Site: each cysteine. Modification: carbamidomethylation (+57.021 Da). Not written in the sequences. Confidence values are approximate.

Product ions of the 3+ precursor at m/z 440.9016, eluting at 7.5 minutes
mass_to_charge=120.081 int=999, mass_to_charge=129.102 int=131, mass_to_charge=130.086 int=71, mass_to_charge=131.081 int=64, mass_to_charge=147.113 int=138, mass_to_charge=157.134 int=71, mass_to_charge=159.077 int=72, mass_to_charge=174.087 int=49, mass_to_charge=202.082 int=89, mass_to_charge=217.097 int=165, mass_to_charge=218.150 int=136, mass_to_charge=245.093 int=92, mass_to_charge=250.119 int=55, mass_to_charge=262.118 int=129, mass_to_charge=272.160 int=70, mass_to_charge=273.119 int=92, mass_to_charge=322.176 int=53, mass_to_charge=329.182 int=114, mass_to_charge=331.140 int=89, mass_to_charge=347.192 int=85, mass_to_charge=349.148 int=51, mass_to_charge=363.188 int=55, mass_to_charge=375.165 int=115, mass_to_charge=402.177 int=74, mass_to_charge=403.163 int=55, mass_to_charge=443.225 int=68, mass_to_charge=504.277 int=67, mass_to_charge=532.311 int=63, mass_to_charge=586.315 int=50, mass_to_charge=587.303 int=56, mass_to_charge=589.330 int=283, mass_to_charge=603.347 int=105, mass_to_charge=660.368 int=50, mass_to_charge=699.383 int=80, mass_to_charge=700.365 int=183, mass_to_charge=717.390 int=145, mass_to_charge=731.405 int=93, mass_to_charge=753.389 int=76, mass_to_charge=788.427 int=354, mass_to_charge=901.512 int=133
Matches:
- FNSALAQK[GG]EAK [99%]
Theoretical neutral mass: 1319.6834 Da; Error: -0.3 ppm; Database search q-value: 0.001; Species: Mus musculus; Precursor neutral mass: 1319.683 Da
Fragment annotation:
120.081 → immonium F
129.102 → y1-H2O
130.086 → y1-NH3
131.081 → internal SA-CO
147.113 → y1
159.077 → internal SA
174.087 → internal NS-CO
202.082 → internal NS
218.150 → y2
245.093 → b2-NH3
262.118 → b2
272.160 → internal SAL
273.119 → internal NSA
329.182 → y3-H2O
331.140 → b3-H2O
347.192 → y3
349.148 → b3
402.177 → b4-H2O
403.163 → b4-NH3
443.225 → internal K[GG]EA
589.330 → y4
699.383 → y5-H2O
700.365 → y5-NH3
717.390 → y5
788.427 → y6
901.512 → y7

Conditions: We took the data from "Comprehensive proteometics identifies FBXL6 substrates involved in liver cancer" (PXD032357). Species: Mus musculus. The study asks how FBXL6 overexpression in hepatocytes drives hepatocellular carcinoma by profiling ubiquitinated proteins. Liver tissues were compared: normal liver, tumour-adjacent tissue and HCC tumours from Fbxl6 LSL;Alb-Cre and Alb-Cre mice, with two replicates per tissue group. Experimental condition: material: liver tissue; health: normal tissue. Proteolysis: trypsin. The instrument in this experiment was Orbitrap Fusion; ions were fragmented by HCD.